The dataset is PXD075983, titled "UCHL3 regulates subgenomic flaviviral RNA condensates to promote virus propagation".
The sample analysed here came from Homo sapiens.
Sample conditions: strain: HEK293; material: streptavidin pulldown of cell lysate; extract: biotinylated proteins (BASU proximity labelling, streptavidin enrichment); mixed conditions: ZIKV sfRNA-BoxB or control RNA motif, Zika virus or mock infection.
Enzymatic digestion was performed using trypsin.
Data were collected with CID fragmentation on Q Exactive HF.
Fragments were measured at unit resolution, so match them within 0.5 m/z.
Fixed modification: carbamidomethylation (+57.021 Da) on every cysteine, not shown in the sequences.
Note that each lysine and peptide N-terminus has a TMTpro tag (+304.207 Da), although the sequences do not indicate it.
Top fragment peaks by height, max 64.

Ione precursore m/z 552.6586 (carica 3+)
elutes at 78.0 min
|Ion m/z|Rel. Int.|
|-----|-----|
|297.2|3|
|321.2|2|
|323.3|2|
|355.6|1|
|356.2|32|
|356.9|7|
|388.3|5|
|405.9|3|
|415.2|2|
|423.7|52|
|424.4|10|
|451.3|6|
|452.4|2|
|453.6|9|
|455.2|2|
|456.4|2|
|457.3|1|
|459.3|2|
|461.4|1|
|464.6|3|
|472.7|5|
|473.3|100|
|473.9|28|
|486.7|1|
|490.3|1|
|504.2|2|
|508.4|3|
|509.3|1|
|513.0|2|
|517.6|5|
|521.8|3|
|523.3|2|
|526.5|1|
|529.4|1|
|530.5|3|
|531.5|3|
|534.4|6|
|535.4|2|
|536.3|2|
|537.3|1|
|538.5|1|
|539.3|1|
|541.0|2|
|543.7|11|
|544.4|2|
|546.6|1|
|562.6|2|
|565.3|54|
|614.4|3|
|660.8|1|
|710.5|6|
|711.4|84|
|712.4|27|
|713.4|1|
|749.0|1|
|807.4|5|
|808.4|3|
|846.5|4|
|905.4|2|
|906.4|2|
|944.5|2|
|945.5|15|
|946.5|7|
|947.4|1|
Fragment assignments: 614.4: y2 +YK; 711.4: y3 +P; 356.2: y3++; 405.9: y4++ +V; 541.0: y7++ +QAA; 388.3: b5++; 846.5: b6 +A; 423.7: b6++; 945.5: b7 +V; 473.3: b7++; 521.8: b8++ +P; 712.4: y3 iso1; 946.5: b7 iso1
Hits:
* SSPQAAVPYK	very high
Molecular formula: C63[13C]14H124N14[15N]4O21
Calculated mass: 1654.9540 Da
Error: +0.0 ppm
Explained intensity: 60%
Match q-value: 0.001
Source protein: Activity-dependent neuroprotector homeobox protein (ADNP, Q9H2P0)
Location: 607-616
Neutral mass: 1654.954 Da
Order not shown by the fragments: S1-P3, Q4-A5, Y9-K10